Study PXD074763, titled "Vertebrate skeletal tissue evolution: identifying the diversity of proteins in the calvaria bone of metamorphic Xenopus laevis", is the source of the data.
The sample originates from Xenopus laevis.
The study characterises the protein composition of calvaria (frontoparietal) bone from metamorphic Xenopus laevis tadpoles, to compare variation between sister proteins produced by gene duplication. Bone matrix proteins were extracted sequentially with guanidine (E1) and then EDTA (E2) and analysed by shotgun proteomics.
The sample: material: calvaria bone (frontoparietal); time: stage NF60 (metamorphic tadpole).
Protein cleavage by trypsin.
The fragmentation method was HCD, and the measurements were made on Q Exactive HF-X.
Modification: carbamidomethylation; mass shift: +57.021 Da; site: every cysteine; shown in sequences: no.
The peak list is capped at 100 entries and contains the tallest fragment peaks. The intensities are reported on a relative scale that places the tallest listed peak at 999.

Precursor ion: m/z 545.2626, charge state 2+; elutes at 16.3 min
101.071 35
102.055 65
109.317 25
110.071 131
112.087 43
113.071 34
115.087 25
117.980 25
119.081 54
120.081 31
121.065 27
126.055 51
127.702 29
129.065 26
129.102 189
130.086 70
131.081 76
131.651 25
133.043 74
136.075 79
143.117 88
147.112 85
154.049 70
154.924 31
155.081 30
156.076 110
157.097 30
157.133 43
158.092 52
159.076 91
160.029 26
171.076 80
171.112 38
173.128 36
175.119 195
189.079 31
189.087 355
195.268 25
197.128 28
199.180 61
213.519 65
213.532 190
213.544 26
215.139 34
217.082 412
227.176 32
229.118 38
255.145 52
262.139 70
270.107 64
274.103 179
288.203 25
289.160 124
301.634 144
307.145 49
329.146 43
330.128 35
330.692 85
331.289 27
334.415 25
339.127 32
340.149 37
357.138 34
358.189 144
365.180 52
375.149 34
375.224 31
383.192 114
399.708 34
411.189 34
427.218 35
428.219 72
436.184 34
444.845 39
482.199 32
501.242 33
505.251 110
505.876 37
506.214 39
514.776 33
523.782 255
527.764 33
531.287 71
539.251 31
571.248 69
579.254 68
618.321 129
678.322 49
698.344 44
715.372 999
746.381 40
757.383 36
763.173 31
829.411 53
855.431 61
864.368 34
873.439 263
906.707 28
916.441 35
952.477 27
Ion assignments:
- y1, 175.119
- y2, 289.160
- y4, 531.287
- y5, 618.321
- y6, 715.372
- y6 2+, 358.189
- y8, 873.439
- b2, 217.082
- b3, 274.103
- b4, 375.149
- y1-NH3, 158.092
- y6-NH3, 698.344
- y7-H2O 2+, 399.708
- y8-H2O, 855.431
- y8-H2O 2+, 428.219
- b4-H2O, 357.138
- a2, 189.087
- GT-CO internal, 131.081
- GT internal, 159.076
- PSLE internal, 427.218
- immonium E, 102.055
- immonium R-NH3, 112.087
Best hit: SEGTPSLENR
Estimated probability: 0.99
Lower-ranked matches: none close
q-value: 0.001
Specificity: one end was not made by the enzyme